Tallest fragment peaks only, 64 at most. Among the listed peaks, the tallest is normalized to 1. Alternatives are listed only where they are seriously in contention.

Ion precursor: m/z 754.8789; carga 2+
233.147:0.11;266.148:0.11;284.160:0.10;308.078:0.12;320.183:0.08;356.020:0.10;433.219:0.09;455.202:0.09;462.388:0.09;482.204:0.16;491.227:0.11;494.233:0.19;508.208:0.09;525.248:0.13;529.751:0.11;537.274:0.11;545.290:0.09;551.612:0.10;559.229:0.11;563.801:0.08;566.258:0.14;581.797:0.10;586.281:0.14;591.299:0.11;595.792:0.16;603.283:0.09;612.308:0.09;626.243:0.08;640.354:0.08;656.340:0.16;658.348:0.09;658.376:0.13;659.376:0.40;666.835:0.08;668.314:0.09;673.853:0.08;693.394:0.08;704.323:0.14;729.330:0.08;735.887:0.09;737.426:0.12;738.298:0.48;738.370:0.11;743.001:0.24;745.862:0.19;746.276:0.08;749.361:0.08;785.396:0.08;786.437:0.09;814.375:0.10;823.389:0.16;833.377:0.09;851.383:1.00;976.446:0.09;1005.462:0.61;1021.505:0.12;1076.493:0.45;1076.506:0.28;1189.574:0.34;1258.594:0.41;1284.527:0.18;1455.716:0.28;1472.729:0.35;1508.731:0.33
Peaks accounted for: 233.147 = y2, 320.183 = y3, 658.376 = y7, 494.233 = b5, 738.298 = b7, 851.383 = b8, 1005.462 = b10, 1076.506 = b11, 1189.574 = b12, 640.354 = y7-18, 833.377 = b8-18, 529.751 = b11-18^2, 586.281 = b12-18^2, 1258.594 = b13-18, 823.389 = a8, 745.862 = precursor-18^2
Match: AADHVEDLPGALSTL
Probability: 0.99
Not ruled out: nothing close
PTMs: none | Formula: C65H105N17O24 | Theoretical neutral mass: 1507.7518 Da | Error: -5.7 ppm | Explained intensity: 41% | Precursor neutral mass: 1507.743 Da | Order not fixed by the main ion series: A1-V5, E6-D7, P9-G10, T14-L15

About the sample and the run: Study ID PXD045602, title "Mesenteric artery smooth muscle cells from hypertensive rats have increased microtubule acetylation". Sample from Rattus norvegicus. Recorded for this sample: material: mesenteric artery; extract: anti-acetylated tubulin immunoprecipitation, trypsin and Glu-C digest. Proteolysis: trypsin. Instrument for these spectra: timsTOF Pro. The software merged each recognised isotope cluster into one peak at charge 1.